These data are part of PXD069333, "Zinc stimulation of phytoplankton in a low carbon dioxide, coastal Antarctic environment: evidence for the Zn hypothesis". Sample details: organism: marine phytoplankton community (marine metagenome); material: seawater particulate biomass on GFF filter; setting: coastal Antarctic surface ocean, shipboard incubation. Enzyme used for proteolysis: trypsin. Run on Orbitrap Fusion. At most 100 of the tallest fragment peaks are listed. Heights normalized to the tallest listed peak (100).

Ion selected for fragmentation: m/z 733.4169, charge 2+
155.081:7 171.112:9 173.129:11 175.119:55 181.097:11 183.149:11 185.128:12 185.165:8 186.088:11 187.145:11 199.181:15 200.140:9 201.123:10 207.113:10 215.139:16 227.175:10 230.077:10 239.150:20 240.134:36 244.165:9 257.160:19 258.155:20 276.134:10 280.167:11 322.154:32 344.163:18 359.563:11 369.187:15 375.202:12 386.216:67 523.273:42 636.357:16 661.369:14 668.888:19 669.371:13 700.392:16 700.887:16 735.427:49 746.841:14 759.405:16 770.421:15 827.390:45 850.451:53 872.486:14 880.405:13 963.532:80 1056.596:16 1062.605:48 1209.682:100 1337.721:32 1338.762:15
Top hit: KQFVIDVLHPNR [99%]
PTMs: none | Elemental formula: C67H108N20O17 | Theoretical neutral mass: 1464.8201 Da | Mass error: -0.6 ppm | Share of listed intensity explained: 58% | Cleavages seen: 10 of 11 | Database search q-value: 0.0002 | Order not shown by the fragments: P10-N11
Peak assignments: {"175.119": "y1", "386.216": "y3", "523.273": "y4", "636.357": "y5", "735.427": "y6", "850.451": "y7", "963.532": "y8", "1062.605": "y9", "1209.682": "y10", "1337.721": "y11", "669.371": "y11 2+", "257.160": "b2", "369.187": "y3-NH3", "239.150": "b2-H2O", "240.134": "b2-NH3", "276.134": "internal QF", "375.202": "internal QFV"}